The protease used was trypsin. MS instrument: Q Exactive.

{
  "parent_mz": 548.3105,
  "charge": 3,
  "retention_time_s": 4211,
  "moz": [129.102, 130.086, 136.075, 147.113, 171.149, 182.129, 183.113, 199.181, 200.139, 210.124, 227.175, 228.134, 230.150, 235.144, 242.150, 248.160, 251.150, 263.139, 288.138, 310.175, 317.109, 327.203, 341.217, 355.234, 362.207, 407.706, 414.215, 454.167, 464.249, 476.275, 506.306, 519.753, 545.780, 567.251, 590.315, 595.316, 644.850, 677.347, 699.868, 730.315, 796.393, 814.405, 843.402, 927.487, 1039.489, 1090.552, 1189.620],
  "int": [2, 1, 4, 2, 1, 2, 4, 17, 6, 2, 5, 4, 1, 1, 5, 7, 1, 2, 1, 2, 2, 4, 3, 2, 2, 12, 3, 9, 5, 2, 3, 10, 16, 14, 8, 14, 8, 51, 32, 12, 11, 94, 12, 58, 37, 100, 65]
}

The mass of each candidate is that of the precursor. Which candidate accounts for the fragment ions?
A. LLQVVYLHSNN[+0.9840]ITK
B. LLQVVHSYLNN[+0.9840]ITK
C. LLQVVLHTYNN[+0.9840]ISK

Answer A: LLQVVYLHSNN[+0.9840]ITK.

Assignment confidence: probable
Close rivals: LLQVVYLHSN[+0.9840]NITK, unlikely
Fragment assignments (top candidate):
y1-H2O 129.10
y1-NH3 130.09
Imm-Y 136.08
y1 147.11
a2 199.18
internal QV-CO 200.14
b2 227.18
internal QV 228.13
y2-H2O 230.15
internal VY-CO 235.14
internal LQ 242.15
y2 248.16
internal LH 251.15
internal VY 263.14
internal SNN[+0.9840] 317.11
internal QVV 327.20
internal LQV 341.22
b3 355.23
internal VVY 362.21
y7^2+ 407.71
internal YLH 414.22
internal HSNN[+0.9840] 454.17
y8^2+ 464.25
y4 476.28
y9^2+ 545.78
y5 590.32
y10^2+ 595.32
y11^2+ 644.85
y6 677.35
y12-H2O^2+ 699.87
y7-H2O 796.39
y7 814.41
y8 927.49
y9 1090.55
y10 1189.62